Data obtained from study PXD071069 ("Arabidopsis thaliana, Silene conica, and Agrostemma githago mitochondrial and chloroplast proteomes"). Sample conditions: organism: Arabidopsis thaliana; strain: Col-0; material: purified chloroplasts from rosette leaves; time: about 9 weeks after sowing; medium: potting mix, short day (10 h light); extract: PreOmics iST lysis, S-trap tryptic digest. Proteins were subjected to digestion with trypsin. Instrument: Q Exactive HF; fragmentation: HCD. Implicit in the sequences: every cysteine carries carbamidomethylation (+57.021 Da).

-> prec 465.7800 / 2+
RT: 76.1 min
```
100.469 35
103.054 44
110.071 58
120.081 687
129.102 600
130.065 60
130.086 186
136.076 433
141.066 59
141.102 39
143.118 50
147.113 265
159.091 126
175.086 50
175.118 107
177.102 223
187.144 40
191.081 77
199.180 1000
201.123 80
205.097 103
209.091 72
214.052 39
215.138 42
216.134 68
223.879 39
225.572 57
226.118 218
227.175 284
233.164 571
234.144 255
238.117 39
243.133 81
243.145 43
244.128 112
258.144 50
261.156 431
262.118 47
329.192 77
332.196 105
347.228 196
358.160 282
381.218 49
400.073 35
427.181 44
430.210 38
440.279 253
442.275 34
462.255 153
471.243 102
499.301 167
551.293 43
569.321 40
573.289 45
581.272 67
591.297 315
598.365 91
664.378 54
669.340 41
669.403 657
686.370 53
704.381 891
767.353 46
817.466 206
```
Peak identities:
147.113 y1 +K
462.255 y4 +SEV
591.297 y5 +E
704.381 y6 +I
817.466 y7 +L
227.175 b2 +LL
129.102 y1-H2O
130.086 y1-NH3
573.289 y5-H2O
686.370 y6-H2O
199.180 a2
Putative peptide: LLIESEVK - firm
PTMs: none; Formula: C42H75N9O14; Bonds covered: 5 of 7
Probably co-isolated: FIAVGLGPR, charge 2, m/z 465.28; its peaks: y1 175.118, y3 329.192, b3 332.196, y4 442.275, y5 499.301, y6 598.365, y7 669.403